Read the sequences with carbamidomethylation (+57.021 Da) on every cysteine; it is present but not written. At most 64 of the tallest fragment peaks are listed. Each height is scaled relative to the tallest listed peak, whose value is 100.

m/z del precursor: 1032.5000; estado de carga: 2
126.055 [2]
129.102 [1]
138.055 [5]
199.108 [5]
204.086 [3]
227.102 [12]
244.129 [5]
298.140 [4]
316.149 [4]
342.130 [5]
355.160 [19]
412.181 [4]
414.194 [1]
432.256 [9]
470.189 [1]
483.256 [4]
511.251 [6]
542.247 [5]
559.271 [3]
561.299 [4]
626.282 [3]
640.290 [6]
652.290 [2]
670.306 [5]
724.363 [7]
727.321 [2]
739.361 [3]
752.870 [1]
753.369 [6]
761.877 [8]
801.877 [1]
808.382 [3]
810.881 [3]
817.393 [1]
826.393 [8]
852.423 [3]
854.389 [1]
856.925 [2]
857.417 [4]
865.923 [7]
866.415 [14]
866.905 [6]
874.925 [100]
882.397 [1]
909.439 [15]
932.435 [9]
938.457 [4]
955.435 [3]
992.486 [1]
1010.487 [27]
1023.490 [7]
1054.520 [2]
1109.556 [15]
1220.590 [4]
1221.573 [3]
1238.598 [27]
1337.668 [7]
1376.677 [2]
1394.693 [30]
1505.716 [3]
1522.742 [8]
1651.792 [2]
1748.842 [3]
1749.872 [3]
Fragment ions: 129.102: y1-H2O, 199.108: internal-PE-CO, 227.102: internal-PE, 298.140: b3-H2O, 316.149: b3, 342.130: internal-DPE, 355.160: internal-PEQ, 412.181: internal-PEQG, 432.256: y3, 470.189: internal-DPEQ, 511.251: internal-PEQGV, 542.247: b5, 561.299: y4, 640.290: internal-PEQGVE, 652.290: b6-H2O, 670.306: b6, 724.363: y5, 727.321: b7, 752.870: y13-H2O^2, 753.369: y13-NH3^2, 761.877: y13^2, 808.382: b8-H2O, 817.393: y14-H2O^2, 826.393: b8, 852.423: y6, 865.923: y15-H2O^2, 866.415: y15-NH3^2, 874.925: y15^2, 909.439: y7, 932.435: y16^2, 955.435: b9, 992.486: y8-H2O, 1010.487: y8, 1023.490: precursor-H2O^2, 1109.556: y9, 1220.590: y10-H2O, 1221.573: y10-NH3, 1238.598: y10, 1337.668: y11, 1376.677: y12-H2O, 1394.693: y12, 1505.716: y13-NH3, 1522.742: y13, 1651.792: y14, 1748.842: y15
Top candidate: LSDPEQGVEVTGQYEREK
Confidence: confident, 99%
Molecular formula: C87H138N24O34
Calculated mass: 2062.9807 Da
Error: +2.3 ppm
Matched intensity: 88%
Bond coverage: 14 of 17
Protein match: Inter-alpha-trypsin inhibitor heavy chain H4 (ITIH4, Q14624)
Neutral mass: 2062.985 Da
Order not fixed by the main ion series: L1-S2, R16-K18

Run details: The sample was taken from Homo sapiens. The study characterises the normal human urinary proteome and endogenous peptidome as a reference for biomarker discovery. Urine from six healthy individuals was separated by ultrafiltration into a protein fraction and an endogenous peptide fraction, which were each fractionated and analysed by LC-MS/MS in duplicate injections. The sample: material: urine; clinical group: healthy; extract: protein fraction (ultrafiltration retentate, digested); fraction: fraction 6; method: LC-MS/MS, Q Exactive. Which fragmentation method? HCD.